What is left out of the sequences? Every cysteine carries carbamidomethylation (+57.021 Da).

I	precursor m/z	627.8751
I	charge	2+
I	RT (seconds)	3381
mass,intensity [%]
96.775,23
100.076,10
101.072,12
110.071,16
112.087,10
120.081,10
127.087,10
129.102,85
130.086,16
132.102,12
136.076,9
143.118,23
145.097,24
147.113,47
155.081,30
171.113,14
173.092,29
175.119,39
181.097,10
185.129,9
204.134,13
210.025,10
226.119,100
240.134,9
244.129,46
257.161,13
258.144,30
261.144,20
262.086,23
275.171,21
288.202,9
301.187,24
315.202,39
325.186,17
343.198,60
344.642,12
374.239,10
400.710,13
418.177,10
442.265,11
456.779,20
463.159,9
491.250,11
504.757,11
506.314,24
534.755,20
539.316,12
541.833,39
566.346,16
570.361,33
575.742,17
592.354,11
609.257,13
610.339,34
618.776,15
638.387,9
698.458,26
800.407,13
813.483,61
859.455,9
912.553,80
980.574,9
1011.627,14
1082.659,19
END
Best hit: ATAVVDKPVVQK, 99%
Monoisotopic mass: 1253.7343 Da; Error: +1.0 ppm; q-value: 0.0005; Peptide ends: one end was not made by the enzyme; Order not fixed by the main ion series: P8-V9
Assignments:
y_1: 147.113
y_2: 275.171
y_3: 374.239
y_5: 570.361
y_6: 698.458
y_7: 813.483
y_8: 912.553
y_8++: 456.779
y_9: 1011.627
y_9++: 506.314
y_10: 1082.659
y_10++: 541.833
y_11++: 592.354
b_2: 173.092
b_3: 244.129
b_4: 343.198
b_5: 442.265
b_10: 980.574
y_1-H2O: 129.102
y_1-NH3: 130.086
y_2-H2O: 257.161
y_2-NH3: 258.144
b_2-H2O: 155.081
b_3-H2O: 226.119
b_4-H2O: 325.186
a_2: 145.097
a_4: 315.202
internal AV-CO: 143.118
internal AV: 171.113
imm. Q: 101.072

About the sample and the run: Experimental condition: organism: Synechococcus; treatment: cyanophage infection. Digestion of the proteins employed trypsin. MS instrument: Q Exactive | fragmentation: HCD.